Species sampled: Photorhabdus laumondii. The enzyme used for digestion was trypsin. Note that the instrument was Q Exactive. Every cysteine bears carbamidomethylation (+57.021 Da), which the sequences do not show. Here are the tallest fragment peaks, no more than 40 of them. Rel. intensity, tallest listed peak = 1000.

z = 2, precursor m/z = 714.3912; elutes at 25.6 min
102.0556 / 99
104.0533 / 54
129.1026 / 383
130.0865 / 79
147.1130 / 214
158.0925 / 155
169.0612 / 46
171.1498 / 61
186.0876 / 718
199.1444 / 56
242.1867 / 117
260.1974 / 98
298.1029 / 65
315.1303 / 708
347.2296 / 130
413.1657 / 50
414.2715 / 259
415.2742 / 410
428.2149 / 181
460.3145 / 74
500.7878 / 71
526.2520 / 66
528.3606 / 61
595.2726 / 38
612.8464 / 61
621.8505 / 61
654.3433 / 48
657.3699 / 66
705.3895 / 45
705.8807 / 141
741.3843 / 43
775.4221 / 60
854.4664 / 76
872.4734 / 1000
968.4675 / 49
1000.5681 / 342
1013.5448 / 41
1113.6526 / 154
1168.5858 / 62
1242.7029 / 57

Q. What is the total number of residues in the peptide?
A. The peptide has 13 residues.

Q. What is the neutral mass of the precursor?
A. 1426.768 Da [(m/z − 1.00728) × 2].

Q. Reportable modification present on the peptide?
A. No modification to report.

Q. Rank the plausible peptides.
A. NAEIKPGEEISIK
Confidence: 0.99
Close rivals: -

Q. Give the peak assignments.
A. 102.0556 imm E | 129.1026 y1-H2O | 130.0865 y1-NH3 | 147.1130 y1 | 158.0925 a2 | 169.0612 b2-NH3 | 186.0876 b2 | 242.1867 y2-H2O | 260.1974 y2 | 298.1029 b3-NH3 | 315.1303 b3 | 347.2296 y3 | 413.1657 int PGEE | 428.2149 b4 | 460.3145 y4 | 500.7878 y9 2+ | 526.2520 int PGEEI | 612.8464 y11-H2O 2+ | 621.8505 y11 2+ | 657.3699 y12 2+ | 705.3895 p-H2O 2+ | 705.8807 p-NH3 2+ | 775.4221 y7 | 854.4664 y8-H2O | 872.4734 y8 | 968.4675 b9 | 1000.5681 y9 | 1113.6526 y10 | 1168.5858 b11 | 1242.7029 y11